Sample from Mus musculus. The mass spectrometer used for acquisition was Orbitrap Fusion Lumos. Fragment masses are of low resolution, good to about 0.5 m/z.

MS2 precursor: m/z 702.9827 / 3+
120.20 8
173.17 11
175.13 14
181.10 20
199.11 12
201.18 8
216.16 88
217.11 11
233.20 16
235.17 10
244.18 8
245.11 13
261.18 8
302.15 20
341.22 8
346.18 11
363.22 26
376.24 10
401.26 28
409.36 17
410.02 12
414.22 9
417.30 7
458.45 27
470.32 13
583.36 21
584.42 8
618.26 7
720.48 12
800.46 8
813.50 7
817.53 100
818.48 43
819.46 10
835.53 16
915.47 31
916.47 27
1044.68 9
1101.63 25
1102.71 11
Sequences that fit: {"SQFLDEGMGGAVPHLS[Phospho]PER": 0.99}
Modifications: phosphorylation on S16
Chemical formula: C87H136N25O32PS
Precursor mass error: +1.0 ppm
Intensity explained: 66%
Backbone bonds with an ion: 7 of 18
Protein: Metalloreductase STEAP2 (Steap2, Q8BWB6)
Location: 467-485
Organism: Mus musculus
Peak annotations: 175.13 (y1+ +R) | 401.26 (y3+ +PE) | 201.18 (y3++) | 341.22 (y5++ +LS[Phospho]) | 410.02 (y6++ +H) | 915.47 (y7+ +P) | 458.45 (y7++) | 216.16 (b2+ +SQ) | 363.22 (b3+ +F) | 470.32 (y4-H3PO4+) | 583.36 (y5-H3PO4+) | 720.48 (y6-H3PO4+) | 800.46 (y6-H2O+) | 817.53 (y7-H3PO4+) | 409.36 (y7-H3PO4++) | 1044.68 (y10-H3PO4+) | 1101.63 (y11-H3PO4+) | 199.11 (b2-NH3+) | 346.18 (b3-NH3+) | 120.20 (immonium F) | 584.42 (y5-H3PO4+ isotope) | 1102.71 (y11-H3PO4+ isotope)